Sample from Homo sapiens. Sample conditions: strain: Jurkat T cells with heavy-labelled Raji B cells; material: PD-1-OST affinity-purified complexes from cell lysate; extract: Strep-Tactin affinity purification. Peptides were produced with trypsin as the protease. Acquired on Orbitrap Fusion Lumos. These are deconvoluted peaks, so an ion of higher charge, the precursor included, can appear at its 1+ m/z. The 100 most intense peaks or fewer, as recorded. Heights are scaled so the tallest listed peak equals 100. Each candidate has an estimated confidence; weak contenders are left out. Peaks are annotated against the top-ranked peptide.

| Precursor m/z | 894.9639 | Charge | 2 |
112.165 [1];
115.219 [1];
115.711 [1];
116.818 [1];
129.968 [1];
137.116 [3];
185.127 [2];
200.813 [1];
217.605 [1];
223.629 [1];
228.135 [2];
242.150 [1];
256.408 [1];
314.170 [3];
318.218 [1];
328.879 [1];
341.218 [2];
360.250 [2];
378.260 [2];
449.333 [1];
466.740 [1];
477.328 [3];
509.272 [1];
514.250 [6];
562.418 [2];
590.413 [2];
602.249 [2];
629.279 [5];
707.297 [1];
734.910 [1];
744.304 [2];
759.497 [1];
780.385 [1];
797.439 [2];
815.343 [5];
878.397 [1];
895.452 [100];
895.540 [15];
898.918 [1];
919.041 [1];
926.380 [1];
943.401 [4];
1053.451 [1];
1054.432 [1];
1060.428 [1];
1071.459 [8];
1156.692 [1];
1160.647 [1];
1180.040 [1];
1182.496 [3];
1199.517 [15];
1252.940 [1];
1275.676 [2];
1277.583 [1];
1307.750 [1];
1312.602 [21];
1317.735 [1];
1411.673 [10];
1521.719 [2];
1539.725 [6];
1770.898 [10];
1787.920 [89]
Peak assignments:
y1 185.127
y2 314.170
y4 514.250
y5 629.279
y6 744.304
y7 815.343
y8 943.401
y9 1071.459
y10 1199.517
y11 1312.602
y12 1411.673
y13 1539.725
b3 378.260
b4 477.328
b5 590.413
b10 1160.647
b11 1275.676
y8-NH3 926.380
y9-H2O 1053.451
y9-NH3 1054.432
y10-NH3 1182.496
y13-H2O 1521.719
b3-H2O 360.250
a4 449.333
a5 562.418
int(QV) 228.135
int(IQ) 242.150
int(IQV) 341.218
Putative peptide: K[Label:13C(6)15N(2)]IQVLQQQADDAEER[Label:13C(6)15N(4)]
Posterior probability: 0.99
Precursor mass error: -0.0 ppm
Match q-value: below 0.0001
Precursor neutral mass: 1787.913 Da
Stretches of unproven order: K1-I2, A12-E13